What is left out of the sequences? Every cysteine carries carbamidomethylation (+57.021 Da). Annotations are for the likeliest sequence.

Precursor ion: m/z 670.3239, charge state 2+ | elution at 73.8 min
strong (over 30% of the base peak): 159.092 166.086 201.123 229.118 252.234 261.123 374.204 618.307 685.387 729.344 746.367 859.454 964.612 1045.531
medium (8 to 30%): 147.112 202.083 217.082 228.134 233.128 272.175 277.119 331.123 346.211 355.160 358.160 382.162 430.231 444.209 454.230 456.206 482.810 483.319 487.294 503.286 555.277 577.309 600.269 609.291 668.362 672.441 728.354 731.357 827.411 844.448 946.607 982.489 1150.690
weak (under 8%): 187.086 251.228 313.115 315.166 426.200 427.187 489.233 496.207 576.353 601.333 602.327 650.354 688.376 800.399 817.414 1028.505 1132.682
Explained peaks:
166.086,y1
201.123,a2
229.118,b2
277.119,y2-H2O
313.115,internal-NSE-H2O
315.166,internal-INS
331.123,internal-NSE
358.160,b3
382.162,y3
444.209,internal-INSE
487.294,internal-PYII
496.207,y4
600.269,b5-H2O
601.333,internal-PYIIN
609.291,y5
731.357,b6
844.448,b7
982.489,y8
1028.505,b9-NH3
1045.531,b9
Ranking:
1. DLEPYIINSEF (prob. 0.99)
Modifications: none
Formula: C62H90N12O21
Calculated monoisotopic mass: 1338.6343 Da
Precursor error: -0.8 ppm
Share of listed intensity explained: 32%
Backbone bonds with an ion: 7 of 10
Protein match: Phycobiliprotein ApcE (apcE, Q55544)
Residues: 750-760
Specificity: one end was not made by the enzyme
Order not shown by the fragments: D1-L2, P4-I6

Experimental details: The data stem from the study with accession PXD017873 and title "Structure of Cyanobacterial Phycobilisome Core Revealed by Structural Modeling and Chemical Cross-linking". Source organism: Synechocystis sp. PCC 6803 substr. GT-S. Experimental condition: treatment: BS3 chemical cross-linking. Protein cleavage by trypsin. Mass spectrometer: Q Exactive HF.